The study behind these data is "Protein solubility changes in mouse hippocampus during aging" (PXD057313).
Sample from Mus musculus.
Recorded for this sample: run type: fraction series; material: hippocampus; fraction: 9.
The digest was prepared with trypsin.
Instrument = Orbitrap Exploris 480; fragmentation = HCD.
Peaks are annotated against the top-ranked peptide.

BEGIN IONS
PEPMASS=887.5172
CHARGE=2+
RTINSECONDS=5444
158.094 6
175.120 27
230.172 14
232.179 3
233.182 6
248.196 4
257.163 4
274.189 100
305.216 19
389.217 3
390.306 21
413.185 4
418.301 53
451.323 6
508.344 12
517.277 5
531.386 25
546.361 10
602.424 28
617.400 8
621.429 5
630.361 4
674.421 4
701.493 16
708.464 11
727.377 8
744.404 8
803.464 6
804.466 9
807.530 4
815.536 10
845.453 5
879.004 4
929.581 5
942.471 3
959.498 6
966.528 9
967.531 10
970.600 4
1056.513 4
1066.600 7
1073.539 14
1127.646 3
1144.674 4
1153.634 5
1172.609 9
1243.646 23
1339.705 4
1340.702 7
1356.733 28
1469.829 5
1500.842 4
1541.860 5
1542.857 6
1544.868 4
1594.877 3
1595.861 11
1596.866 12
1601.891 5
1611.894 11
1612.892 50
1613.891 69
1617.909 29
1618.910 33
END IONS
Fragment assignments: y1 at 175.120; y2 at 274.189; y3 at 389.217; y4 at 517.277; y5 at 630.361; y6 at 744.404; y7 at 845.453; y8 at 959.498; y9 at 1073.539; y10 at 1172.609; y11 at 1243.646; y12 at 1356.733; b1 at 418.301; b2 at 531.386; b3 at 602.424; b4 at 701.493; b5 at 815.536; b6 at 929.581; b8 at 1144.674; b11 at 1500.842; y1-NH3 at 158.094; y2-NH3 at 257.163; y6-NH3 at 727.377; y8-NH3 at 942.471; y9-NH3 at 1056.513; y12-NH3 at 1339.705; b8-NH3 at 1127.646; a1 at 390.306; parent-NH3^2 at 879.004; cleaved tag at 305.216
Best hit: [TMTpro]-LLAVNNTNLQDVR - confident
PTMs: a TMTpro tag on the N-terminus
Molecular formula: C70[13C]7H133N21[15N]2O24
Calculated monoisotopic mass: 1773.0069 Da
Mass error: +7.3 ppm
Explained intensity: 54%
Bonds covered: 12 of 12
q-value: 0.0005
Protein: Disks large homolog 3 (Dlg3, P70175)
Protein positions: 296-308
Taxon: Mus musculus
Measured neutral mass: 1773.020 Da
Order not fixed by the main ion series: none